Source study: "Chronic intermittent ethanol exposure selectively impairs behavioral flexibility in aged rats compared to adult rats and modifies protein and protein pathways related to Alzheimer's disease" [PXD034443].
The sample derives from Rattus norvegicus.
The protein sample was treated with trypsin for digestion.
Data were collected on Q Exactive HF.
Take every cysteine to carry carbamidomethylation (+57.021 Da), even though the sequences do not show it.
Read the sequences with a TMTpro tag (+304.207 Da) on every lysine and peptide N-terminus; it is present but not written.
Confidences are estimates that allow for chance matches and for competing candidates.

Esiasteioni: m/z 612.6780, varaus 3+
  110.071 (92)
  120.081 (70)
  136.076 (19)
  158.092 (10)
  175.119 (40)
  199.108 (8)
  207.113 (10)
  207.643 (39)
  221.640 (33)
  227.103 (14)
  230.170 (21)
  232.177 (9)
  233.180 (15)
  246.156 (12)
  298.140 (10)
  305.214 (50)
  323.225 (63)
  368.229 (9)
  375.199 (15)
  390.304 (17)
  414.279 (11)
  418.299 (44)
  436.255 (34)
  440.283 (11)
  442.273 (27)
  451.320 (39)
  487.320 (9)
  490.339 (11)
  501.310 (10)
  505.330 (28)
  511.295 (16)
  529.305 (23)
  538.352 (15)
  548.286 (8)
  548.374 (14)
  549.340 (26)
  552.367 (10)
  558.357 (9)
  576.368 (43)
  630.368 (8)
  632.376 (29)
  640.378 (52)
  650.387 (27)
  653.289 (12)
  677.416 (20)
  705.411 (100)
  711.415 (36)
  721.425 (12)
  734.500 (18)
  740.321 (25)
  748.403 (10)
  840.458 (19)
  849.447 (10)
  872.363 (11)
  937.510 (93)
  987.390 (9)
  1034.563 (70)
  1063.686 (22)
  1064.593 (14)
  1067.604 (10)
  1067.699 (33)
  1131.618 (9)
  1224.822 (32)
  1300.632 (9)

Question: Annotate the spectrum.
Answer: 175.119 y1, 640.378 y6, 711.415 y7, 840.458 y8, 937.510 y9, 1034.563 y10, 1131.618 y11, 418.299 b1, 505.330 b2, 576.368 b3, 705.411 b4, 158.092 y1-NH3, 368.229 y3-NH3, 487.320 b2-H2O, 558.357 b3-H2O, 390.304 a1, 548.374 a3, 677.416 a4, 298.140 int. AEP, 305.214 intact tag

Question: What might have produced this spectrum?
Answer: LSAEPPPEAPGTPLR - 0.99

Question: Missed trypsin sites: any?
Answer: Count: 0.

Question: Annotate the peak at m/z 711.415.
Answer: m/z 711.415 is labelled y7, which refers to the last 7 residues (APGTPLR), charge 1+.

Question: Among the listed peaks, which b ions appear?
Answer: b1, b2, b3 and b4.